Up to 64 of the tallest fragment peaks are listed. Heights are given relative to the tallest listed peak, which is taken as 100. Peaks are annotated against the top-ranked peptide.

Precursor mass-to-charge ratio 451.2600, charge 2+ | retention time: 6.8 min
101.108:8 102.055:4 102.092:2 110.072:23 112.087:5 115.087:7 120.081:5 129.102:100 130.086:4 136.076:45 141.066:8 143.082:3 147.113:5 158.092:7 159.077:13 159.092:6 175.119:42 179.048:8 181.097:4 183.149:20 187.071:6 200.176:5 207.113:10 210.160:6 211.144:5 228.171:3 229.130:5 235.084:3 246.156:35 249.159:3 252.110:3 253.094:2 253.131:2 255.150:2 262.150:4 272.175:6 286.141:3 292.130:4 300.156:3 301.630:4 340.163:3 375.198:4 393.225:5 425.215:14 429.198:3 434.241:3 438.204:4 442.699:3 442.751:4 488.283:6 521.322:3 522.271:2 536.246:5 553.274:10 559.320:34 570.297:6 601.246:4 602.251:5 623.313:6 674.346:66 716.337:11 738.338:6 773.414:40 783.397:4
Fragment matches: 175.12 -> y1 +R | 246.16 -> y2 +A | 375.20 -> y3 +E | 488.28 -> y4 +L | 559.32 -> y5 +A | 674.35 -> y6 +D | 773.41 -> y7 +V | 228.17 -> b2 +KV | 158.09 -> y1-NH3 | 229.13 -> y2-NH3 | 210.16 -> b2-H2O | 211.14 -> b2-NH3 | 101.11 -> a1 | 200.18 -> a2 | 286.14 -> int. VDA | 300.16 -> int. DAL | 429.20 -> int. DALE | 102.06 -> immonium E | 112.09 -> immonium R-NH3
Sequences that fit: {"KVDALEAR": "99%"}
PTMs: none | Formula: C38H68N12O13 | Calculated monoisotopic mass: 900.5029 Da | Error: +2.8 ppm | Matched intensity: 41% | Backbone bonds with an ion: 7 of 7 | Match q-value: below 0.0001 | Species: Chlamydomonas reinhardtii
Further peaks fit a co-eluting peptide: KAYNHDTEAFR/3 at m/z 451.22, with 393.23 -> y3 | 522.27 -> y4 | 623.31 -> y5 | 738.34 -> y6

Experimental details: The sample was obtained from Chlamydomonas reinhardtii. Sample conditions: strain: 21gr (CC-1690, mt+); genotype: wild type; material: cilia. For digestion, trypsin was used. MS2 spectra: HCD, acquired on Q Exactive HF.